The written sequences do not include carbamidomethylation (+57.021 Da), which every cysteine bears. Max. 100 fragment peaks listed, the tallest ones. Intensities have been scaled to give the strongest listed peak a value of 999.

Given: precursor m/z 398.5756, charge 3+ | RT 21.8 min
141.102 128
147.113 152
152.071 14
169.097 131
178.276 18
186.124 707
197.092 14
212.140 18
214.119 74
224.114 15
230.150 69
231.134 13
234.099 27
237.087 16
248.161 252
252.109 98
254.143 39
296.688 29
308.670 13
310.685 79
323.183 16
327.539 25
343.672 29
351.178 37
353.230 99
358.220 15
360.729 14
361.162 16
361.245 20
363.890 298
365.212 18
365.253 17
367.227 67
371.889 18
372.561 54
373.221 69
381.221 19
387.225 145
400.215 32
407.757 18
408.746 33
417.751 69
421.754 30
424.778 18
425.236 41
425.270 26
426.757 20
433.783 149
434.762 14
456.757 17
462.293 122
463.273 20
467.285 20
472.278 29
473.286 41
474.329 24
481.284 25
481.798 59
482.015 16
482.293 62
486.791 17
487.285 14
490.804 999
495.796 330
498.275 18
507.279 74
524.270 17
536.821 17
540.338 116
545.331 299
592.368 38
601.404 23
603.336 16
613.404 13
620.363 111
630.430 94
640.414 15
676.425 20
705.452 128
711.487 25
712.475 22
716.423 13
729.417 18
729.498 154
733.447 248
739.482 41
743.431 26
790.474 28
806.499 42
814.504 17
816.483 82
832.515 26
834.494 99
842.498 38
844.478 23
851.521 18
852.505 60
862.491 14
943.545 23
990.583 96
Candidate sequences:
1) NVGGHVRLITK, very high
PTMs: none
Theoretical neutral mass: 1192.7040 Da
Share of listed intensity explained: 46%
Backbone bonds with an ion: 10 of 10
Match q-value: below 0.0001
Residues whose order the peaks leave open: none
Interpreted peaks:
147.11 → y1 +K
248.16 → y2 +T
361.25 → y3 +I
474.33 → y4 +L
630.43 → y5 +R
729.50 → y6 +V
365.25 → y6^2
433.78 → y7^2 +H
462.29 → y8^2 +G
490.80 → y9^2 +G
327.54 → y9^3
540.34 → y10^2 +V
214.12 → b2 +NV
230.15 → y2-H2O
231.13 → y2-NH3
613.40 → y5-NH3
711.49 → y6-H2O
712.48 → y6-NH3
424.78 → y7-H2O^2
425.27 → y7-NH3^2
481.80 → y9-H2O^2
482.29 → y9-NH3^2
197.09 → b2-NH3
186.12 → a2
252.11 → internal GGH
351.18 → internal VGGH

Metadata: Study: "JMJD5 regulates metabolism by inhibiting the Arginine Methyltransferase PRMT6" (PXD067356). The study's record names Homo sapiens and Mus musculus. Experimental condition: genotype: JMJD5 catalytically dead mutant. The enzyme used for digestion was trypsin. Precursors were fragmented using HCD; instrument: Orbitrap Fusion Lumos.